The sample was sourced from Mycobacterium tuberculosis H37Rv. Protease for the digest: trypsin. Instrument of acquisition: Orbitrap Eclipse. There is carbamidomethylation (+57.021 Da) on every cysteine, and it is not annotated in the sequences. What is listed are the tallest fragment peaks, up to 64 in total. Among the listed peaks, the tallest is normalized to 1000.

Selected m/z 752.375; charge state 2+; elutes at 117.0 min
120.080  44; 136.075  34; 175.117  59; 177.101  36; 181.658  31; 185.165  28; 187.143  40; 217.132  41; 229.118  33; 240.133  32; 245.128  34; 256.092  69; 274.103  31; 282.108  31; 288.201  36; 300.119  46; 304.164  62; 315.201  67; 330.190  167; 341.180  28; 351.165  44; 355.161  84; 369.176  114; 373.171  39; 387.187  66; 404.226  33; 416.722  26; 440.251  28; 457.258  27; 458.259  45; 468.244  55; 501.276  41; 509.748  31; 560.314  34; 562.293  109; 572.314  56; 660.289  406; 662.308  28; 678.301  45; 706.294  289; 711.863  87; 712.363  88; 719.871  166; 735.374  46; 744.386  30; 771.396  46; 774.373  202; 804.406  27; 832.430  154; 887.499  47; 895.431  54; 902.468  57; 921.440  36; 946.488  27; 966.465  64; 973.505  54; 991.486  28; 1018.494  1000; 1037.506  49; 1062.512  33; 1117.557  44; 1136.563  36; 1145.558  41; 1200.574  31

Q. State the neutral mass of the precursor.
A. The neutral mass is 1502.735 Da, from (m/z − 1.00728) × 2.

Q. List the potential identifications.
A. LDGTVPFPDSATGAR, probability 99%

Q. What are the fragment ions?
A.
1018.494: y10
660.289: y7-NH3
774.373: y8
369.176: b4-H2O
562.293: y6
712.363: b7-H2O
256.092: internal DGT-H2O
387.187: b4
175.117: y1
468.244: b5-H2O
1117.557: y11
120.080: imm. F
217.132: internal PF-CO
373.171: internal DGTV
921.440: y9
245.128: internal PF
229.118: b2
404.226: y4
274.103: internal DGT
509.748: y10^2
Probably co-isolated: DPSVMNSFGSVSTNPYATGPAR/3 at m/z 752.35, with b3 300.119, y5 501.276, y6 572.314, y7 735.374, y8 832.430